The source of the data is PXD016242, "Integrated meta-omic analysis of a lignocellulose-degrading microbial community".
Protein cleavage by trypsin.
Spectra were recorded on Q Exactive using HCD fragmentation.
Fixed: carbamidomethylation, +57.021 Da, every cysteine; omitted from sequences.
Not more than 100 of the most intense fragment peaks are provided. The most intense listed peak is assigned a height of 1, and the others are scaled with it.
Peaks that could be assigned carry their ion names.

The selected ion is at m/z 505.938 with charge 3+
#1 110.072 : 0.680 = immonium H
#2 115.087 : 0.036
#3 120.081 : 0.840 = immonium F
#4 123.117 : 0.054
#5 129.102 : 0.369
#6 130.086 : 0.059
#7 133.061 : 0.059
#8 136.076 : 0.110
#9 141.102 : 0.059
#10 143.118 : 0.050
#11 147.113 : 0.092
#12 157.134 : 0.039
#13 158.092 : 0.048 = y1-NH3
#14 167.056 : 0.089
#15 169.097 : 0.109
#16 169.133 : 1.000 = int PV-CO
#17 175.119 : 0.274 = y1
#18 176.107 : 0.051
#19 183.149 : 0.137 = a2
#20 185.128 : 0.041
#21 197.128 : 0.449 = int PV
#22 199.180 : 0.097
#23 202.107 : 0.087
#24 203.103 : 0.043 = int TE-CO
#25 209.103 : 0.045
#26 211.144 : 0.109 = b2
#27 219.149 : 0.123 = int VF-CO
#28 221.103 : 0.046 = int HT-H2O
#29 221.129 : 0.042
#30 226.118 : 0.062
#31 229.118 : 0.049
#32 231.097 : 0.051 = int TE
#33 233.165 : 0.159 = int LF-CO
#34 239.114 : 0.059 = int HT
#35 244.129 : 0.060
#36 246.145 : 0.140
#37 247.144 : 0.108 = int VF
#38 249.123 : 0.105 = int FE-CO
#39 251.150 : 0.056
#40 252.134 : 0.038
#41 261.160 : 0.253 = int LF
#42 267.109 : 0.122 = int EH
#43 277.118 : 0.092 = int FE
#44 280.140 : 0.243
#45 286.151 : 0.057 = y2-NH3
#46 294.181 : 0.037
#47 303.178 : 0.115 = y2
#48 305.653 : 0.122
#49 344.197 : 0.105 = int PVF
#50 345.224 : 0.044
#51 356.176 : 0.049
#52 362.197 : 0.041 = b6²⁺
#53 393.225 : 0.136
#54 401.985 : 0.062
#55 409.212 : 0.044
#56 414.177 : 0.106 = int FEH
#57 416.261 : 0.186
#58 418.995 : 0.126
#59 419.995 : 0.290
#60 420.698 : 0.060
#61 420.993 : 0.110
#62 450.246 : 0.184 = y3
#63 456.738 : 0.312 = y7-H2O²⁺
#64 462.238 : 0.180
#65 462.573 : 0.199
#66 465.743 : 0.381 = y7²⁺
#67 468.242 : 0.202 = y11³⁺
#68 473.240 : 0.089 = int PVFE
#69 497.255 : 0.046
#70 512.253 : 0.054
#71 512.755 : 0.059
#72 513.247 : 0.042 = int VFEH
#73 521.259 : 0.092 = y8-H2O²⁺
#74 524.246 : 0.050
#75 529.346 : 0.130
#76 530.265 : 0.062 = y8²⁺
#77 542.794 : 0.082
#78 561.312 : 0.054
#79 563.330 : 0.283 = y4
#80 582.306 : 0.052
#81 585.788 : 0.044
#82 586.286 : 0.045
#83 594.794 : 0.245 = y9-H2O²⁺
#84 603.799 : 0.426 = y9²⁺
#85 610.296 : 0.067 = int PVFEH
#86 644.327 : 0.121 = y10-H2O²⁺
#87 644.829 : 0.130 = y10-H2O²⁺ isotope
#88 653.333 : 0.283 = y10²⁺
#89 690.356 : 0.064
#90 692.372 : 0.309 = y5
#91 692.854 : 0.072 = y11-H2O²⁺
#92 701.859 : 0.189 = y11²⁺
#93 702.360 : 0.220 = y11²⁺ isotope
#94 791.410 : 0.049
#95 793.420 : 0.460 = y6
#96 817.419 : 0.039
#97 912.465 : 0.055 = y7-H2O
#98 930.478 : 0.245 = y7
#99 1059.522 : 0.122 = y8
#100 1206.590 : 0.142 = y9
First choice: IPVFEHTELFQR (near certain)
Modifications: none
Formula: C71H106N18O19
Calculated mass: 1514.7882 Da
Backbone bonds with an ion: 11 of 11
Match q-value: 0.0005
Measured neutral mass: 1514.792 Da
Order not shown by the fragments: none